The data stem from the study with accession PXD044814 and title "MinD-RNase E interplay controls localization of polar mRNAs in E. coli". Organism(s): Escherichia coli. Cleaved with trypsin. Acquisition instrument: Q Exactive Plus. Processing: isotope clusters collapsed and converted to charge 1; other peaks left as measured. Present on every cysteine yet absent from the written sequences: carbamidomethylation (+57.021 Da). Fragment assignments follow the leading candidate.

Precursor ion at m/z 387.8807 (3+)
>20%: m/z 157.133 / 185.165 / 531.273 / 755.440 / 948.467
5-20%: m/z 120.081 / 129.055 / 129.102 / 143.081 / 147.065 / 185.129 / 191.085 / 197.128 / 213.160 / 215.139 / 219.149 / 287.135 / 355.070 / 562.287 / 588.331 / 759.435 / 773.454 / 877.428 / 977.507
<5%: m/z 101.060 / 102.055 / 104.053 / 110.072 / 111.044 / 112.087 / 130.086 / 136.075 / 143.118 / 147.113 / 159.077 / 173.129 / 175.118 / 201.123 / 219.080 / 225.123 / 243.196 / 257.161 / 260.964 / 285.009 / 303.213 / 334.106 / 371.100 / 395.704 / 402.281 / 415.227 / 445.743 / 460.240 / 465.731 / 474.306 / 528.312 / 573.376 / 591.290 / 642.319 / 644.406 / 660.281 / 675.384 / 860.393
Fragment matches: 147.11 y1; 474.31 y4; 573.38 y5; 644.41 y6; 759.44 y7; 445.74 y8 2+; 977.51 y9; 185.13 b2; 129.10 y1-H2O; 130.09 y1-NH3; 201.12 y2-NH3; 157.13 a2; 104.05 imm M
Top candidate: ALSMDAVQKAK - 99%
Formula: C49H88N14O16S; Monoisotopic mass: 1160.6223 Da; Mass error: -1.8 ppm; Explained intensity: 17%; Species: Escherichia coli; Observed mass: 1160.620 Da; Order not fixed by the main ion series: A1-L2, Q8-A10